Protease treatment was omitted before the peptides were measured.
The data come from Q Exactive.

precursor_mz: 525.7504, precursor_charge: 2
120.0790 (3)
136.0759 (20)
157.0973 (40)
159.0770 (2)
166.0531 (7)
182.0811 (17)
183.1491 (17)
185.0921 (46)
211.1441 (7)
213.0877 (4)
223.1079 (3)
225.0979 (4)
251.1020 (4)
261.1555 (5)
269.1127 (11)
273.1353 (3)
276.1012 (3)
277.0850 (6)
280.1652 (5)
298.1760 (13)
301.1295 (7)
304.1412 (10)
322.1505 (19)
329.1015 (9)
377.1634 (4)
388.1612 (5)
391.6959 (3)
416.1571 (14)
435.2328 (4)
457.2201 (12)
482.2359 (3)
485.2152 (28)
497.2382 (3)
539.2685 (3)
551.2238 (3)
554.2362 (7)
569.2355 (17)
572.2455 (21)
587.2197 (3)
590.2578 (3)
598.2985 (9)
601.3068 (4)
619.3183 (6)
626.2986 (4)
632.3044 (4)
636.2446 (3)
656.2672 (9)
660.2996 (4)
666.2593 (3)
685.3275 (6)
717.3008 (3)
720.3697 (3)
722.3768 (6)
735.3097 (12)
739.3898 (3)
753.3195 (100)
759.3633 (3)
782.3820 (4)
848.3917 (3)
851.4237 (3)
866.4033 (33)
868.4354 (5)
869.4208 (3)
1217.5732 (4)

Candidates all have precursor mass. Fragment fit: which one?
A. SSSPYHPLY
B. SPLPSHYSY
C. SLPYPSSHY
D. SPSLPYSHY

Option B, SPLPSHYSY.

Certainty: high, 99%
What each peak is: immonium Y (136.0759) | a2 (157.0973) | y1 (182.0811) | internal PL-CO (183.1491) | b2 (185.0921) | internal PL (211.1441) | internal SH (225.0979) | y2-H2O (251.1020) | y2 (269.1127) | internal HY-CO (273.1353) | b3-H2O (280.1652) | b3 (298.1760) | internal HY (301.1295) | internal PSH-H2O (304.1412) | internal PSH (322.1505) | y6²⁺ (377.1634) | internal SHY (388.1612) | b7²⁺ (391.6959) | internal LPSH (435.2328) | y8²⁺ (482.2359) | internal PSHY (485.2152) | y4-H2O (551.2238) | y4 (569.2355) | internal PSHYS (572.2455) | b6-H2O (601.3068) | b6 (619.3183) | y5 (656.2672) | y6-H2O (735.3097) | y6 (753.3195) | b7 (782.3820) | y7-H2O (848.3917) | y7 (866.4033) | b8 (869.4208)